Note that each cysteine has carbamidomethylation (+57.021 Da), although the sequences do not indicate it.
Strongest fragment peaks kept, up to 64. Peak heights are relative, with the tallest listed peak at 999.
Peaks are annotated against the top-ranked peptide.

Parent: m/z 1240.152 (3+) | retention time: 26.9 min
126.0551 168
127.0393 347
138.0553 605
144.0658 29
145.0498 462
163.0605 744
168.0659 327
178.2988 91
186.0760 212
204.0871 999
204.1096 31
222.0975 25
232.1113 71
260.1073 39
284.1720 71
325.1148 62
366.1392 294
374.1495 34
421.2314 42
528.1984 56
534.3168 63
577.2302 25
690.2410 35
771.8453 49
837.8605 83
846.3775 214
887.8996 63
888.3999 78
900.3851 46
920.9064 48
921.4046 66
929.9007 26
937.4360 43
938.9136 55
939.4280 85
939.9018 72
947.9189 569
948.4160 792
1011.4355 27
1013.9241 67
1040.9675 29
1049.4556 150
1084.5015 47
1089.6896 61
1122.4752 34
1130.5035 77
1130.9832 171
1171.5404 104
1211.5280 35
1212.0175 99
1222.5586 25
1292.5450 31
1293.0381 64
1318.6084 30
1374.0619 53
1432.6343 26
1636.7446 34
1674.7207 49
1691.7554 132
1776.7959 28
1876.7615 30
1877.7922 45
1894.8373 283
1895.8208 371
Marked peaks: 284.1720: y2 | 421.2314: y3 | 534.3168: y4 | 937.4360: y7 | 1084.5015: y8 | 1171.5404: y9 | 1318.6084: y10 | 1432.6343: y11 | 260.1073: b2 | 374.1495: b3 | 232.1113: a2 | 138.0553: oxonium HexNAc fragment | 144.0658: oxonium HexNAc fragment | 168.0659: oxonium HexNAc-2H2O | 186.0760: oxonium HexNAc-H2O | 204.0871: oxonium HexNAc | 366.1392: oxonium HexHexNAc | 528.1984: oxonium Hex2HexNAc | 846.3775: Y0^2 | 947.9189: Y1^2 | 1049.4556: Y2^2 | 1292.5450: Y5^2 | 1691.7554: Y0 | 1894.8373: Y1 | 948.4160: Y1^2 isotope | 1293.0381: Y5^2 isotope
Shortlist:
* CVN(HexNAc2Hex10)FSFCQDLHHK - good, 90%
Backbone bonds with an ion: 8 of 12
From protein: Insulin receptor (INSR, P06213)
Position in protein: 280-292
Species: Homo sapiens
Residues whose order the peaks leave open: C1-V2, C7-D9, H12-K13

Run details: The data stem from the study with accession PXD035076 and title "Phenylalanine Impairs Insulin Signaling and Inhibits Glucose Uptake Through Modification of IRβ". Species of origin: Homo sapiens. Sample details: strain: HepG2; material: cells; genotype: ectopic expression of FLAG-tagged insulin receptor; extract: anti-FLAG immunoprecipitation of insulin receptor, on-bead trypsin digest. Protease for the digest: trypsin. Fragmentation by HCD; spectra measured on Orbitrap Fusion Lumos.